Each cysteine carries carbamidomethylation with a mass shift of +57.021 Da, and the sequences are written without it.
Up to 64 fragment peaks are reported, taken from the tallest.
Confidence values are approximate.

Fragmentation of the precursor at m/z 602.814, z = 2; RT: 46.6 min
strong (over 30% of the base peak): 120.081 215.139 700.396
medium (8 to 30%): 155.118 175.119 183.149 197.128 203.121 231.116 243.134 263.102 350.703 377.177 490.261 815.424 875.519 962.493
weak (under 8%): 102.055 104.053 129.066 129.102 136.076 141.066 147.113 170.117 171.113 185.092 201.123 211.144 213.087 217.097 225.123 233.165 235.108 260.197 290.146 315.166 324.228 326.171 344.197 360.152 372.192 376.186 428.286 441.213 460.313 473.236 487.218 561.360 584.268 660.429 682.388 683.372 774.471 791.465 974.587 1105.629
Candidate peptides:
  ELFDPIISDR | 99%
PTMs: none | Formula: C54H85N13O18 | Theoretical neutral mass: 1203.6136 Da | Matched intensity: 80% | Backbone bonds with an ion: 7 of 9 | Protein: Creatine kinase M-type (CKM, P06732) | Location: 87-96 | Taxon: Homo sapiens | Order taken from the database: E1-L2, P5-I6
Identified fragments: a1 = 102.055 | Imm-F = 120.081 | y1 = 175.119 | internal PI-CO = 183.149 | internal DP-CO = 185.092 | internal IS = 201.123 | internal PI = 211.144 | internal DP = 213.087 | a2 = 215.139 | b2-H2O = 225.123 | internal FD-CO = 235.108 | b2 = 243.134 | internal FD = 263.102 | y2 = 290.146 | internal PII = 324.228 | internal DPI = 326.171 | y6 2+ = 350.703 | y3-NH3 = 360.152 | b3-H2O = 372.192 | internal LFD = 376.186 | y3 = 377.177 | y4-NH3 = 473.236 | b4-H2O = 487.218 | y4 = 490.261 | b5-H2O = 584.268 | y6-H2O = 682.388 | y6-NH3 = 683.372 | y6 = 700.396 | y7 = 815.424 | y8 = 962.493

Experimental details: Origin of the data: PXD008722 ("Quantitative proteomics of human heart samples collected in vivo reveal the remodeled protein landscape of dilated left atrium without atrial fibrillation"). Species of origin: Homo sapiens. Experimental condition: material: right atrium biopsy; clinical group: mitral valve regurgitation; fraction: 5. Proteins were cut into peptides with trypsin. Which instrument and fragmentation? Q Exactive and HCD.